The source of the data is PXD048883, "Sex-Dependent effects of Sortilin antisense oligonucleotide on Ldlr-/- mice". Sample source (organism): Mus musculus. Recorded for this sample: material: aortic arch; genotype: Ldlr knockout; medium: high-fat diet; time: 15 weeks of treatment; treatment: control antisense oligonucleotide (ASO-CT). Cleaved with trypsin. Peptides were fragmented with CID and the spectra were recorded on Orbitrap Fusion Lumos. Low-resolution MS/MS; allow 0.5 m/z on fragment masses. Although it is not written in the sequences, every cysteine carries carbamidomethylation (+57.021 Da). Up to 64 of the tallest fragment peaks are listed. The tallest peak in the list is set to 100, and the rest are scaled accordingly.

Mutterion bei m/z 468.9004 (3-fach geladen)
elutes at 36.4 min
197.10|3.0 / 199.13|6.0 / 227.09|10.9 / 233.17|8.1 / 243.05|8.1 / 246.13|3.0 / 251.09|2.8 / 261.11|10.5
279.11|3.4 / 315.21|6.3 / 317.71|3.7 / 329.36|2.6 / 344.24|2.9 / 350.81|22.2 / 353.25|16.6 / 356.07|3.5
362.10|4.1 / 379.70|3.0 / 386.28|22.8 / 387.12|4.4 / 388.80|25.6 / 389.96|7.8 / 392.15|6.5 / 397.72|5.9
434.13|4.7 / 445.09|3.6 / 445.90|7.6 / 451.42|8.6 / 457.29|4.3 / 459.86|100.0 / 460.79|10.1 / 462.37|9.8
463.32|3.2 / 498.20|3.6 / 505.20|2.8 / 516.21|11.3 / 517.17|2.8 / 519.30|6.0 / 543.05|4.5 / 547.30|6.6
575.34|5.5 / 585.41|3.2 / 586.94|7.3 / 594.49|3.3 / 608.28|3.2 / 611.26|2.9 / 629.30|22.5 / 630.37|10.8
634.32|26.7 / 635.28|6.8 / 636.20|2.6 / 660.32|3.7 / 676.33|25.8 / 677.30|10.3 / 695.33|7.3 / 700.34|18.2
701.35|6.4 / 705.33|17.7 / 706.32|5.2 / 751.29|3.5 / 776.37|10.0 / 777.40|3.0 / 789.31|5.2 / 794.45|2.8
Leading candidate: AEDSLLAADETAAK (confidence 90%)
Molecular formula: C58H97N15O25; Monoisotopic mass: 1403.6780 Da; Precursor mass error: +1.0 ppm; Intensity explained: 40%; Bonds covered: 5 of 13; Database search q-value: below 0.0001; Source protein: Tropomyosin 1, alpha (Tpm1, F8WID5); Protein positions: 67-80; Taxon: Mus musculus; Neutral mass: 1403.679 Da
Peak annotations:
m/z 519.30: y5
m/z 634.32: y6
m/z 705.33: y7
m/z 353.25: y7(2+)
m/z 776.37: y8
m/z 388.80: y8(2+)
m/z 516.21: b5
m/z 629.30: b6
m/z 700.34: b7
m/z 350.81: b7(2+)
m/z 386.28: b8(2+)
m/z 498.20: b5-18
m/z 611.26: b6-18
m/z 517.17: b5+i
m/z 630.37: b6+i
m/z 635.28: y6+i
m/z 701.35: b7+i
m/z 706.32: y7+i
m/z 777.40: y8+i